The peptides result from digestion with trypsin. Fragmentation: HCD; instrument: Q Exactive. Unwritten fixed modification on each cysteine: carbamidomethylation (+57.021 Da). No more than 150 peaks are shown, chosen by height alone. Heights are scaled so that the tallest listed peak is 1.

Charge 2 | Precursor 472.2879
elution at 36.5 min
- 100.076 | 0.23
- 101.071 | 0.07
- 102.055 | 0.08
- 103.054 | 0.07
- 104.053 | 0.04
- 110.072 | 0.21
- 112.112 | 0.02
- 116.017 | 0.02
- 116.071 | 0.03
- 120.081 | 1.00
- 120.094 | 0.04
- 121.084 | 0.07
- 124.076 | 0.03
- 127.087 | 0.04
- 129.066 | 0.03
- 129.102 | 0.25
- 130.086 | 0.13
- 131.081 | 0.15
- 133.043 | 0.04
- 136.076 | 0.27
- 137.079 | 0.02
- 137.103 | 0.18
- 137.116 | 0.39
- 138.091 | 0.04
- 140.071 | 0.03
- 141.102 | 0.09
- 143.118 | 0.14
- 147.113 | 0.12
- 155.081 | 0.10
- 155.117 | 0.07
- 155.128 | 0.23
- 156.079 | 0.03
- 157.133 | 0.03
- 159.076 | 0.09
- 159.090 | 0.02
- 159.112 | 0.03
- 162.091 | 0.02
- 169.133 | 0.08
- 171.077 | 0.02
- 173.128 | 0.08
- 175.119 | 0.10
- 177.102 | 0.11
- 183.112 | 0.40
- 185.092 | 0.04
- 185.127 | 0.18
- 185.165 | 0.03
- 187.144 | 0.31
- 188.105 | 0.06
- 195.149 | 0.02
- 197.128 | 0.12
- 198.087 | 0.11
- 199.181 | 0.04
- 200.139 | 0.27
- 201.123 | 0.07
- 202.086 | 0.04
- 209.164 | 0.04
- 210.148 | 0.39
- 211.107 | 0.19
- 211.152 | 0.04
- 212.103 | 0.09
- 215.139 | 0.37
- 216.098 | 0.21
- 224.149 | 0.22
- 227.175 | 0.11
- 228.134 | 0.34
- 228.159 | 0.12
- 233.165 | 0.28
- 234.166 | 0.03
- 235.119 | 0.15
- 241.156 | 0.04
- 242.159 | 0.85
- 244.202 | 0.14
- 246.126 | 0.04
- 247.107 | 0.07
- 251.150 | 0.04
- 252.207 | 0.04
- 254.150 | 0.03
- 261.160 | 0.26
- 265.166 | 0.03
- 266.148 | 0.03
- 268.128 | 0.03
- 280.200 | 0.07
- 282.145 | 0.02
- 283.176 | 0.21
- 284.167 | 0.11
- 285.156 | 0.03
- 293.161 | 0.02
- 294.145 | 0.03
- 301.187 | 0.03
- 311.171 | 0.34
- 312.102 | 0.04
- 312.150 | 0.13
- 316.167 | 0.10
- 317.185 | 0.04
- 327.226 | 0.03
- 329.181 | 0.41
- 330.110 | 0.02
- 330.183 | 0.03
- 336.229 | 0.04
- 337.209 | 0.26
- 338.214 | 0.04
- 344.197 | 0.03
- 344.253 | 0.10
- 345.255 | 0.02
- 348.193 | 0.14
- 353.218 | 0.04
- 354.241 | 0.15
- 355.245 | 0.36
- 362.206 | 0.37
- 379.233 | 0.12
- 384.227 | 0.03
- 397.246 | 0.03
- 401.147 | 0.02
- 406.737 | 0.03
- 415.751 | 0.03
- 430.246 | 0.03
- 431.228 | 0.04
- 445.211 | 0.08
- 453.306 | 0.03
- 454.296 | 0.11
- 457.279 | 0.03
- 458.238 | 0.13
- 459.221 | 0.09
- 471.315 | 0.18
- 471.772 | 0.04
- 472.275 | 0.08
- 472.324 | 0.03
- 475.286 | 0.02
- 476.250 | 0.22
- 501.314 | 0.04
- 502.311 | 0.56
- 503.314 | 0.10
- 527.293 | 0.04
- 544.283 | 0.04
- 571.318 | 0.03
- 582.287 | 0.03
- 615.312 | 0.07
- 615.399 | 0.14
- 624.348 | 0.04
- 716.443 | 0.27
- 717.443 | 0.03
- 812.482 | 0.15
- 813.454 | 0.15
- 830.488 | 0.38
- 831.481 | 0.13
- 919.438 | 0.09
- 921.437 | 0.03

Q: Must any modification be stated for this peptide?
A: Yes - a heavy SILAC label on K8.

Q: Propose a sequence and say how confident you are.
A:
1) INTIFISK(+8.01) (firm, 99%)

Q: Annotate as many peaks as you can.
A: 120.081: imm F, 242.159: y_2, 502.311: y_4, 329.181: b_3, 137.116: y_1-H2O, 830.488: y_7, 362.206: int. TIF, 355.245: y_3, 228.134: b_2, 311.171: b_3-H2O, 200.139: a_2, 716.443: y_6, 155.128: y_1, 224.149: y_2-H2O, 476.250: int. NTIF, 211.107: b_2-NH3, 812.482: y_7-H2O, 813.454: y_7-NH3, 615.399: y_5, 348.193: int. FIS, 312.150: b_3-NH3, 503.314: y_4 isotope, 121.084: imm F isotope, 571.318: b_5-H2O, 717.443: y_6 isotope, 415.751: y_7 2+, 301.187: a_3, 330.183: int. FIS-H2O, 344.197: int. TIF-H2O, 406.737: y_7-H2O 2+

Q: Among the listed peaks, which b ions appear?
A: b2 and b3.

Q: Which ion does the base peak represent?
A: The peak at m/z 120.081 is imm F: the immonium ion of phenylalanine.

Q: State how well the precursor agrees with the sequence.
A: Taking 472.2888 as the calculated m/z, the error equals -1.8 ppm.